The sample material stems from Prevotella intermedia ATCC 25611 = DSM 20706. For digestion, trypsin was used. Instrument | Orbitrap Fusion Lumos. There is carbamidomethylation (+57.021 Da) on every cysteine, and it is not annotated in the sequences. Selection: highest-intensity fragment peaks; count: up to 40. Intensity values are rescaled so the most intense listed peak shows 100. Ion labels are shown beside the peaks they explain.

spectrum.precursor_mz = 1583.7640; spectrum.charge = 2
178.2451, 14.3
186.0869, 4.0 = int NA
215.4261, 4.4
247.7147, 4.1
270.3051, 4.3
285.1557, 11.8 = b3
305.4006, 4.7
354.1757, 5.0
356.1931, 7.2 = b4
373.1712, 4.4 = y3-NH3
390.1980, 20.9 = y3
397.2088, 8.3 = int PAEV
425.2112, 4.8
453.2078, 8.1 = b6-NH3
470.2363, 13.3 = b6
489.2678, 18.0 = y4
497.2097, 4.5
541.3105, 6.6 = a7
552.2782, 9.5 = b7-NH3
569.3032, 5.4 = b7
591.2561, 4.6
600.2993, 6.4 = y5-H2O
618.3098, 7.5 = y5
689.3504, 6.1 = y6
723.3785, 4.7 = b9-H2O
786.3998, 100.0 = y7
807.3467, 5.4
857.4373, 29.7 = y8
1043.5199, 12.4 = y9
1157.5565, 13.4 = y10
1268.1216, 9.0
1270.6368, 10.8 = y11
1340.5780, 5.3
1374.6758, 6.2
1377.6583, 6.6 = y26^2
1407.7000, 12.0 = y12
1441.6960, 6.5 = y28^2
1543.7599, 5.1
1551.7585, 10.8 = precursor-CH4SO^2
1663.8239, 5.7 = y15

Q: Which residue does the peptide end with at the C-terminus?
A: Lysine, K.

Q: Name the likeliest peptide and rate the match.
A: AVNAGGVATSGLEM(ox)TQNAAHLNWAPAEVNEK - very strong, 99%

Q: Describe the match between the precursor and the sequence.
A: Calculated m/z 1583.7647 implies an error of -0.5 ppm.

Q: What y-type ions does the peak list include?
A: y3, y4, y5, y6, y7, y8, y9, y10, y11, y12, y15, y26 and y28.

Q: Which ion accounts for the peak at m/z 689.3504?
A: Peak at m/z 689.3504, assigned y6: the last 6 residues (AEVNEK), charge 1+.

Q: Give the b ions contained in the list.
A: b3, b4, b6 and b7.